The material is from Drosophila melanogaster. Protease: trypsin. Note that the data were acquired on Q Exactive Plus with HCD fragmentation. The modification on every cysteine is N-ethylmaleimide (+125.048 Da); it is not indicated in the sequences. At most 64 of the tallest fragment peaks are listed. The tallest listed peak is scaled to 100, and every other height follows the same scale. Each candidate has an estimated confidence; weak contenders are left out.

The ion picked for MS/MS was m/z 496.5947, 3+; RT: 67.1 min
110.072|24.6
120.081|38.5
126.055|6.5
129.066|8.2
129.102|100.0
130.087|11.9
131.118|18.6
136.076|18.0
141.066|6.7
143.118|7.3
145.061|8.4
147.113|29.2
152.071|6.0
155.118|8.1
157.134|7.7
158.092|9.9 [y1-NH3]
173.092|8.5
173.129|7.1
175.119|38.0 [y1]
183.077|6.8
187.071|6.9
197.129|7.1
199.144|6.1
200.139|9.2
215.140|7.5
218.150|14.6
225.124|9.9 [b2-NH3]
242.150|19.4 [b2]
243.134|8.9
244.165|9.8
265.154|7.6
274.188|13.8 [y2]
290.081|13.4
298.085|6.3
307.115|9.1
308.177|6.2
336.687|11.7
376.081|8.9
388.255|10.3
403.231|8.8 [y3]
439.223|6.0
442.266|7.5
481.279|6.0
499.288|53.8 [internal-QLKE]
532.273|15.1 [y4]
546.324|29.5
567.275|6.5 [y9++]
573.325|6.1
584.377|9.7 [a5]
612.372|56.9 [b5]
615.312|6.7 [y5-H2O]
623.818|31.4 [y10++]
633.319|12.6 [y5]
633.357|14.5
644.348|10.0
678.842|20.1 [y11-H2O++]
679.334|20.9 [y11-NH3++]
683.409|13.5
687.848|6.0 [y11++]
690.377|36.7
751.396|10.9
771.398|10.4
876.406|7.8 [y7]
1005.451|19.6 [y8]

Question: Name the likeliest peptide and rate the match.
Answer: LQLKENETQ[Deamidated]EVR, high, 99%

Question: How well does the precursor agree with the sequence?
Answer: The theoretical m/z is 496.5949, which gives an error of -0.3 ppm.

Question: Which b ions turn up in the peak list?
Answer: b2 and b5.

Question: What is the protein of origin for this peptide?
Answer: non-specific serine/threonine protein kinase (sti, M9PI41), residues 732 to 743.

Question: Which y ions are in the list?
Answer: y1, y2, y3, y4, y5, y7, y8, y9, y10 and y11.